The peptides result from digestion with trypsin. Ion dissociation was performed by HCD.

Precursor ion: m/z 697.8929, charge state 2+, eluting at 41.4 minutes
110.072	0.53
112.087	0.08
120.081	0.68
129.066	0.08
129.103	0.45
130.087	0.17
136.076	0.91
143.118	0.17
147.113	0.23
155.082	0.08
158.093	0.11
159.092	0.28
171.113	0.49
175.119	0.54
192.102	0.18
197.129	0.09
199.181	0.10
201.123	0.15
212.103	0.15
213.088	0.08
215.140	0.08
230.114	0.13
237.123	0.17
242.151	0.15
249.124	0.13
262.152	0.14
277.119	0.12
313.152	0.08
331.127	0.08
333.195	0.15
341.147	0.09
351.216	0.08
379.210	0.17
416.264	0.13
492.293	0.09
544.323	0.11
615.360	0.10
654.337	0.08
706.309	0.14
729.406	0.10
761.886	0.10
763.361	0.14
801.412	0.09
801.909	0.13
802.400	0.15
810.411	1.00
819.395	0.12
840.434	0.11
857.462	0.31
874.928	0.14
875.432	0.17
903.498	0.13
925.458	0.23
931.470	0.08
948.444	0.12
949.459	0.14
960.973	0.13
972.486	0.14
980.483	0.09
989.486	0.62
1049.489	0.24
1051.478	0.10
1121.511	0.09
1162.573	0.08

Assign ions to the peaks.
147.113	y1 +K
333.195	y2 +W
903.498	y7
129.066	b2 +AG
242.151	b3 +L
379.210	b4 +H
492.293	b5 +I
129.103	y1-H2O
130.087	y1-NH3
351.216	a4
110.072	immonium H
159.092	immonium W

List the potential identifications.
AGLHIVEQTLWK - secure
Further peaks fit a co-eluting peptide: IGPTEPSQLSINQNAQGLAR (3+, m/z 698.70): b2 171.113, y1 175.119, y4 416.264, y5 544.323, y6 615.360, y7 729.406, y8 857.462